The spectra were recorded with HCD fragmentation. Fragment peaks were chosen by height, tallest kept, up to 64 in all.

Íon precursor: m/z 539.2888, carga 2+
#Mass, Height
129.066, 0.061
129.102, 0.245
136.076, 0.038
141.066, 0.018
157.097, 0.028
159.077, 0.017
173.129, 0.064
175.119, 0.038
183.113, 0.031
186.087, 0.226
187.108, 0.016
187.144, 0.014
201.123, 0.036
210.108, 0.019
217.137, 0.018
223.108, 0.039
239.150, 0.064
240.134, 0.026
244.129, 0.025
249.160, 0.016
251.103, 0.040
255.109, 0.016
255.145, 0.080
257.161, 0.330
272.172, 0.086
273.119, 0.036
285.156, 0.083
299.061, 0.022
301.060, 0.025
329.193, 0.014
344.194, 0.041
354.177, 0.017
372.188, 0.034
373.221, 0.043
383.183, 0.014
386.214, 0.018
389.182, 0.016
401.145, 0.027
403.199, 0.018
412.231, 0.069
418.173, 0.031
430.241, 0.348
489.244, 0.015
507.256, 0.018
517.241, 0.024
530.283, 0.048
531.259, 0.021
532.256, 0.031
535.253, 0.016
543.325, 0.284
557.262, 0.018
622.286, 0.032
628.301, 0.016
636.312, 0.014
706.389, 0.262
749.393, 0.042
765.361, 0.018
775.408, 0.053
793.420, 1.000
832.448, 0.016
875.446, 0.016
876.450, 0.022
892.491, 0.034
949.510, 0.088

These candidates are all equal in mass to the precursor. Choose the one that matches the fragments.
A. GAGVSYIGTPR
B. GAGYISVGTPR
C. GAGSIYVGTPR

A

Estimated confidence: 99%
Assigned peaks: {"129.066": "b2", "129.102": "internal GV-CO", "136.076": "immonium Y", "141.066": "internal GT-H2O", "157.097": "internal GV", "159.077": "internal GT", "175.119": "y1", "186.087": "b3", "187.108": "internal VS", "223.108": "internal SY-CO", "244.129": "internal GVS", "251.103": "internal SY", "255.145": "y2-NH3", "257.161": "a4", "272.172": "y2", "285.156": "b4", "344.194": "a5", "354.177": "b5-H2O", "372.188": "b5", "373.221": "y3", "412.231": "y4-H2O", "430.241": "y4", "507.256": "a6", "517.241": "b6-H2O", "530.283": "parent-H2O^2", "535.253": "b6", "543.325": "y5", "706.389": "y6", "775.408": "y7-H2O", "793.420": "y7", "892.491": "y8", "949.510": "y9"}